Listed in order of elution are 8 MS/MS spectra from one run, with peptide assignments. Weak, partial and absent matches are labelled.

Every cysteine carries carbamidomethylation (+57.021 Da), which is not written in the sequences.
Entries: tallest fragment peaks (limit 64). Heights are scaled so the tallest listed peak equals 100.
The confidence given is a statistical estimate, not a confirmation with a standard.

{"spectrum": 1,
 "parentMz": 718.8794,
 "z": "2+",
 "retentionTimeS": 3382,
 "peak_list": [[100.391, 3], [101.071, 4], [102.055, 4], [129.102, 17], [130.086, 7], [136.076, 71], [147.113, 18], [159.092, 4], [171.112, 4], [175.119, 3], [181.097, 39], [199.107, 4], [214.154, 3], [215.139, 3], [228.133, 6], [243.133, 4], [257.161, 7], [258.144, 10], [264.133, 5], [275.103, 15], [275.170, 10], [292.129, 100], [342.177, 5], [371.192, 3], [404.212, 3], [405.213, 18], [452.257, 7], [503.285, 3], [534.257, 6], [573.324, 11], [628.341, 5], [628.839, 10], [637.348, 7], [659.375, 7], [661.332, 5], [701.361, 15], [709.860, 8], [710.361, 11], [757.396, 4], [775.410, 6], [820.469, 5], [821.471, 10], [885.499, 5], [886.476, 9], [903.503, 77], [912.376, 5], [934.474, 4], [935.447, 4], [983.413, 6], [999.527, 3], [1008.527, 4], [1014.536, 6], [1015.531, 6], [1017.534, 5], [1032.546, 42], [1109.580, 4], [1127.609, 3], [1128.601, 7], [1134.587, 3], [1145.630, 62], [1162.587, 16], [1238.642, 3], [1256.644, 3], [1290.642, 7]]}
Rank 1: YQIEPFRVEQK (99%)
Elemental formula: C66H101N17O19
Intensity explained: 80%
Protein's organism: Bacteroides intestinalis
Neutral mass: 1435.744 Da
Order not shown by the fragments: P5-F6
Fragment annotation: 292.13 [b2]; 903.50 [y7]; 136.08 [Imm-Y]; 1145.63 [y9]; 1032.55 [y8]; 405.21 [b3]; 147.11 [y1]; 129.10 [y1-18]; 1162.59 [b9]; 275.10 [b2-17]; 710.36 [precursor-17^2+]; 573.32 [y9^2+]; 628.84 [y10-17^2+]; 258.14 [y2-17]; 275.17 [y2]; 886.48 [y7-17]; 637.35 [y10^2+]; 659.38 [y5]; 1290.64 [b10]; 452.26 [y7^2+]; 257.16 [y2-18]; 130.09 [y1-17]; 1128.60 [y9-17]; 1015.53 [b8-18]; 534.26 [b4]; 1014.54 [y8-18]; 264.13 [a2]; 885.50 [y7-18]; 628.34 [y10-18^2+]; 243.13 [IE internal]; 757.40 [PFRVEQ internal]; 101.07 [Imm-Q]; 102.06 [Imm-E]; 934.47 [b7]; 215.14 [IE-28 internal]; 1127.61 [y9-18]; 1134.59 [a9]; 1256.64 [y10-17]; 503.29 [y4]; 371.19 [QIE internal]; 404.21 [y3]

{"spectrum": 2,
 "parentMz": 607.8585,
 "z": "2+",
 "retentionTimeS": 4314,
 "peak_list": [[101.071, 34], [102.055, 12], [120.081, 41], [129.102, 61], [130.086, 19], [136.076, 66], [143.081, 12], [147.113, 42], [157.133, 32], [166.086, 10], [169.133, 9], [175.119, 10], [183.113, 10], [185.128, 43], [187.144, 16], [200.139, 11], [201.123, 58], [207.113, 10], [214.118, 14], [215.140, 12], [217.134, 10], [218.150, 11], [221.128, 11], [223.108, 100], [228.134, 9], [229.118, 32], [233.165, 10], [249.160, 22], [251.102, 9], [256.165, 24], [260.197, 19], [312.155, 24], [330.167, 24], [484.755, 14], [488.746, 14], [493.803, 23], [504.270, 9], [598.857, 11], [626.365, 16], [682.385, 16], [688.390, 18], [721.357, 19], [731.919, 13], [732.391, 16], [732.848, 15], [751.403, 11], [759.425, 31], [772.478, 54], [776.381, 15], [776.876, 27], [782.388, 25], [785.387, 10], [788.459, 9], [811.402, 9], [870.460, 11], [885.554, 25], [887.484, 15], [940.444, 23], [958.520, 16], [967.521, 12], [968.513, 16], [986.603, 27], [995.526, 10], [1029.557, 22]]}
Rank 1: DLTINEILRK (90%)
Elemental formula: C53H95N15O17
Intensity explained: 32%
Neutral mass: 1213.702 Da
Order not shown by the fragments: D1-L2, N5-R9
Fragment annotation: 129.10 [y1-18]; 201.12 [a2]; 772.48 [y6]; 147.11 [y1]; 229.12 [b2]; 986.60 [y8]; 782.39 [b7-17]; 885.55 [y7]; 330.17 [b3]; 312.16 [b3-18]; 493.80 [y8^2+]; 130.09 [y1-17]; 102.06 [Imm-E]; 598.86 [precursor-18^2+]
Another precursor seems to contribute: LAAAQAAIEDLK, 2+, precursor 607.34. Ions: 185.13 [b2]; 256.17 [b3]; 260.20 [y2]; 504.27 [y4]; 688.39 [y6]; 759.43 [y7]; 887.48 [y8]; 958.52 [y9]; 1029.56 [y10]

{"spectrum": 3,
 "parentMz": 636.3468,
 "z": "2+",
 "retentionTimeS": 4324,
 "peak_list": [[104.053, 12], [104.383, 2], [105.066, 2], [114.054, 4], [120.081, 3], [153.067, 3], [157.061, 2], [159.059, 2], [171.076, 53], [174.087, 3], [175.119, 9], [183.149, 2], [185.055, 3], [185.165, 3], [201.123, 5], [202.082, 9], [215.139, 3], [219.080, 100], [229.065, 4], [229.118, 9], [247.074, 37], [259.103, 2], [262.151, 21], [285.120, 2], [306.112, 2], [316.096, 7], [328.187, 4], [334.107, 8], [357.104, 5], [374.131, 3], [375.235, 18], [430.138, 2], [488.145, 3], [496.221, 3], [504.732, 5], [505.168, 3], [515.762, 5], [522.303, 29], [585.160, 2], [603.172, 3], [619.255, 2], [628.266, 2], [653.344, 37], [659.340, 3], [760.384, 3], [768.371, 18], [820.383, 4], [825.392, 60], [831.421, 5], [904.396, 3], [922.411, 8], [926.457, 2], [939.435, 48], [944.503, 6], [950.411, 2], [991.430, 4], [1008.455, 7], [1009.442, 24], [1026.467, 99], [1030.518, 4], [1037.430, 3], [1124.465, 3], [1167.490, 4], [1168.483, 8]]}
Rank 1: DLVIATPDVGGSK (65%)
Neutral mass: 1270.679 Da
Fragment annotation: 229.12 [b2]; 944.50 [y10]; 831.42 [y9]; 201.12 [a2]; 328.19 [b3]; 659.34 [y7]; 760.38 [y8]
Another precursor seems to contribute: DMSNGDMFLSR, 2+, precursor 636.77. Ions: 175.12 [y1]; 247.07 [b2]; 262.15 [y2]; 334.11 [b3]; 375.24 [y3]; 505.17 [b5]; 522.30 [y4]; 653.34 [y5]; 768.37 [y6]; 825.39 [y7]; 939.44 [y8]; 1026.47 [y9]

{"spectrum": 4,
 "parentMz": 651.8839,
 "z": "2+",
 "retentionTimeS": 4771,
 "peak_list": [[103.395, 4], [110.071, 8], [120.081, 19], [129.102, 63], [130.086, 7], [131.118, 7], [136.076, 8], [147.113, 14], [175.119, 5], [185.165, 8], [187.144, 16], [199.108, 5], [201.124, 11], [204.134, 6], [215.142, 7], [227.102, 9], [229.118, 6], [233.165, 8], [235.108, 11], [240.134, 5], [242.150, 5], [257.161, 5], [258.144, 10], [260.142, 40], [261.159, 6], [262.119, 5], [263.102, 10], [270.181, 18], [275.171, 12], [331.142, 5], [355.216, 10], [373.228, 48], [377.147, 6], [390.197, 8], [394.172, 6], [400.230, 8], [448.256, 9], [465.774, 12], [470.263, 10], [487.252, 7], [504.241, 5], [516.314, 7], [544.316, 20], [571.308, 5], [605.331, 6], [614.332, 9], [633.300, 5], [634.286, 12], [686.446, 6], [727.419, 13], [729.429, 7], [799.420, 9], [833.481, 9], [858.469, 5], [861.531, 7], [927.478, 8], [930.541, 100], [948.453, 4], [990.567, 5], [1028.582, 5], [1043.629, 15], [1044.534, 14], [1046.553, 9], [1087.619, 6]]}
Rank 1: MKIPFGIAQIGK (99%)
Elemental formula: C61H103N15O14S
Intensity explained: 48%
Neutral mass: 1301.753 Da
Order not shown by the fragments: M1-K2, F5-I7, A8-I10
Fragment annotation: 930.54 [y9]; 129.10 [y1-18]; 373.23 [b3]; 260.14 [b2]; 120.08 [Imm-F]; 1043.63 [y10]; 147.11 [y1]; 465.77 [y9^2+]; 355.22 [b3-18]; 833.48 [y8]; 614.33 [PFGIAQ internal]; 130.09 [y1-17]; 516.31 [y5]; 204.13 [y2]; 242.15 [GIA internal]

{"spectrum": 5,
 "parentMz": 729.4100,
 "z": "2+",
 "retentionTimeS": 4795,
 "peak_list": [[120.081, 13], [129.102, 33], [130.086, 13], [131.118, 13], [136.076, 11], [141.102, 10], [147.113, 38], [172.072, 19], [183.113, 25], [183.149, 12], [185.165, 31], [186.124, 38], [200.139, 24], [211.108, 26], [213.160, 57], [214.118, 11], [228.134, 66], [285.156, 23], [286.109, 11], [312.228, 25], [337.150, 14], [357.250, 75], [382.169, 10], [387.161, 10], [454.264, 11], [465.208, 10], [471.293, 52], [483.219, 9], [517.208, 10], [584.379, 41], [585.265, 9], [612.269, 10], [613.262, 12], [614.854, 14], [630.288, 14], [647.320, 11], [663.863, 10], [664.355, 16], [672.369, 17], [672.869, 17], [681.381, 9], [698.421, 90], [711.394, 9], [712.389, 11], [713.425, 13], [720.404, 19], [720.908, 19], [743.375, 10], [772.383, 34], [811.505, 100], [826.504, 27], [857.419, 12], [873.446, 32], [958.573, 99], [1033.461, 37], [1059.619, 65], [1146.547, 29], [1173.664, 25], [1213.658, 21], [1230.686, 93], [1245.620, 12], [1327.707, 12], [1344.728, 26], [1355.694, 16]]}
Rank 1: INGNTFININPIK (99%)
Elemental formula: C66H108N18O19
Intensity explained: 66%
Neutral mass: 1456.805 Da
Order not shown by the fragments: P11-I12
Fragment annotation: 811.51 [y7]; 958.57 [y8]; 1230.69 [y11]; 698.42 [y6]; 357.25 [y3]; 228.13 [b2]; 1059.62 [y9]; 471.29 [y4]; 584.38 [y5]; 147.11 [y1]; 129.10 [y1-18]; 1344.73 [y12]; 211.11 [b2-17]; 1173.66 [y10]; 200.14 [a2]; 285.16 [b3]; 1213.66 [y11-17]; 720.91 [precursor-18^2+ M+1]; 720.40 [precursor-18^2+]; 172.07 [NG internal]; 672.87 [y12^2+]; 664.36 [y12-17^2+]; 630.29 [b6-17]; 130.09 [y1-17]; 120.08 [Imm-F]; 857.42 [b8-17]; 1327.71 [y12-17]; 454.26 [y4-17]; 647.32 [b6]; 743.38 [b7-17]; 387.16 [NGNT internal]; 382.17 [b4-17]; 663.86 [y12-18^2+]; 483.22 [b5-17]
Another precursor seems to contribute: VLVLCTPDAEAAAK, 2+, precursor 729.39. Ions: 213.16 [b2]; 312.23 [b3]; 772.38 [y8]; 1033.46 [y10]; 1146.55 [y11]; 1245.62 [y12]

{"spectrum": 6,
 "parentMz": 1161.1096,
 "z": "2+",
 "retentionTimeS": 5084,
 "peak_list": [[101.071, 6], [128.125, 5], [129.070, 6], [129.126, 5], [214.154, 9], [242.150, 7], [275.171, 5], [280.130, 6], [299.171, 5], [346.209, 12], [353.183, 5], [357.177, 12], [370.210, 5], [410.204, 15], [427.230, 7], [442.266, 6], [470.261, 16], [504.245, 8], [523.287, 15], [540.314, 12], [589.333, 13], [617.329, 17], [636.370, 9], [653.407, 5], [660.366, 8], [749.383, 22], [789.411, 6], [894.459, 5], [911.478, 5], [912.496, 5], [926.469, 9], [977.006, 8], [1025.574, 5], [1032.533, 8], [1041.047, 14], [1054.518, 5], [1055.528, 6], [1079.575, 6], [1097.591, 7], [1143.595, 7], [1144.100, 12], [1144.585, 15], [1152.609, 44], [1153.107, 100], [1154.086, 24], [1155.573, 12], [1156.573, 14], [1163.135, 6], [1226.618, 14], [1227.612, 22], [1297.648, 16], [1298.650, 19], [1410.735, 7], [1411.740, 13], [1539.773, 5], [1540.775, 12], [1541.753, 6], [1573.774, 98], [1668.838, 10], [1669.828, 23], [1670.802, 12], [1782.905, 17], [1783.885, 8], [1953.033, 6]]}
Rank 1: QIQGLIEELAATQHEAGSVAQK (99%)
Elemental formula: C99H165N29O35
Intensity explained: 49%
Neutral mass: 2320.205 Da
Order not shown by the fragments: Q1-I2, G17-V19, Q21-K22
Fragment annotation: 1153.11 [precursor-17^2+ M+1]; 1152.61 [precursor-17^2+]; 1298.65 [y13 M+1]; 1297.65 [y13]; 410.20 [b4-17]; 523.29 [b5-17]; 1226.62 [y12]; 1156.57 [y11 M+1]; 589.33 [y6]; 540.31 [b5]; 346.21 [y3]; 1155.57 [y11]; 1668.84 [y16]; 926.47 [y9]; 214.15 [a2]; 636.37 [b6-17]; 660.37 [y7]; 242.15 [b2]; 427.23 [b4]; 1410.74 [y14]; 1055.53 [y10 M+1]; 101.07 [a1]; 789.41 [y8]; 653.41 [b6]; 275.17 [y2]; 370.21 [b3]; 299.17 [IQG internal]; 894.46 [b8-17]; 1539.77 [y15]; 1054.52 [y10]; 911.48 [b8]; 353.18 [b3-17]

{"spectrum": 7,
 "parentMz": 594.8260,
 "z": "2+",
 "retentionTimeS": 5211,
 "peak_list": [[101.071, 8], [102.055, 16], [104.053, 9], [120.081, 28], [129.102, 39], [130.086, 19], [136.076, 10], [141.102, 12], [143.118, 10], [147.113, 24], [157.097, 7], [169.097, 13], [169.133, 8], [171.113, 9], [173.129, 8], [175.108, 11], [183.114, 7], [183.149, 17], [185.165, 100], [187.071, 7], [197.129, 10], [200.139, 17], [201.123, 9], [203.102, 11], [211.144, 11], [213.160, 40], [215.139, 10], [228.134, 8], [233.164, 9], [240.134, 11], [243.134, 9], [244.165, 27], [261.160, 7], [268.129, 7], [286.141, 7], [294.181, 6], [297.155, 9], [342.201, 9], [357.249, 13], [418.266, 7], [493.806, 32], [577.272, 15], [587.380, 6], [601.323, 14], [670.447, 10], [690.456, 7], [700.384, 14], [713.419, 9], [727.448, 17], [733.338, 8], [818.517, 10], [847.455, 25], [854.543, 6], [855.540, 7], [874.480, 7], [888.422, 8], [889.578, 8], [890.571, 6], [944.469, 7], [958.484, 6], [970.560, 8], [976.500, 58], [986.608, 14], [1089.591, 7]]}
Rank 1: VIEFVDELPK (90%)
Elemental formula: C56H89N11O17
Intensity explained: 54%
Neutral mass: 1187.637 Da
Order not shown by the fragments: D6-E7
Fragment annotation: 185.17 [a2]; 976.50 [y8]; 213.16 [b2]; 129.10 [y1-18]; 120.08 [Imm-F]; 244.17 [y2]; 847.46 [y7]; 147.11 [y1]; 130.09 [y1-17]; 183.15 [LP-28 internal]; 102.06 [Imm-E]; 700.38 [y6]; 601.32 [y5]; 357.25 [y3]; 211.14 [LP internal]; 215.14 [IE-28 internal]; 243.13 [IE internal]; 342.20 [b3]; 1089.59 [y9]; 958.48 [y8-18]

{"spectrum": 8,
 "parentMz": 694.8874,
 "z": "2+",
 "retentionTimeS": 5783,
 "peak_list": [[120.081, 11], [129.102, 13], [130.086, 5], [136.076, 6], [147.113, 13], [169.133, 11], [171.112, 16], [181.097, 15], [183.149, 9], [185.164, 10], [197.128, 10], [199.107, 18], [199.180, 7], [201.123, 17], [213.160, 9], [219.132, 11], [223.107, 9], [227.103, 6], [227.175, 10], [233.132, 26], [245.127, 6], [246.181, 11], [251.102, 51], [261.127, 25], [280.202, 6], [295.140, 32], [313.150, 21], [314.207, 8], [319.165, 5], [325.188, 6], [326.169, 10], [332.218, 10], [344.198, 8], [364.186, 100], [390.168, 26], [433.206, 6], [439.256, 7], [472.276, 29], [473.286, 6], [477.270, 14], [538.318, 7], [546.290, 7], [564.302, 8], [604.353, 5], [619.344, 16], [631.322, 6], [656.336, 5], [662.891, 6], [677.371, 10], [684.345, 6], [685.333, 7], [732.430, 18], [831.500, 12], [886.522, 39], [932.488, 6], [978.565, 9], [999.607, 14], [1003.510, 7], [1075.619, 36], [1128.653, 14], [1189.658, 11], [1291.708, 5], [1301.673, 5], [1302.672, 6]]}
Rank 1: M[+15.9949]LELPEVLTLSK (90%)
Elemental formula: C62H109N13O20S
Intensity explained: 24%
Neutral mass: 1387.760 Da
Order not shown by the fragments: M1-L2, P5-S11
Fragment annotation: 886.52 [y8]; 390.17 [b3]; 233.13 [a2]; 261.13 [b2]; 1128.65 [y10]; 999.61 [y9]; 147.11 [y1]; 129.10 [y1-18]; 197.13 [b2-64]; 326.17 [b3-64]; 439.26 [b4-64]; 662.89 [precursor-64^2+]; 130.09 [y1-17]

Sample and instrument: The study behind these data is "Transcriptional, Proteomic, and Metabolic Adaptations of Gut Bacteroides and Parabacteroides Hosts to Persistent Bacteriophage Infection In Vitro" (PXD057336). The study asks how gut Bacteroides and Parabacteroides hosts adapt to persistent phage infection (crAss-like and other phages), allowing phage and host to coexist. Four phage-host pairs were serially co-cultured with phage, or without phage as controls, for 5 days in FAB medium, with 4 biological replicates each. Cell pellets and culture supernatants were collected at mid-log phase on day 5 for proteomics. Protein digestion was performed with trypsin. Mass spectrometer: Orbitrap Exploris 480. Fragmentation method: HCD.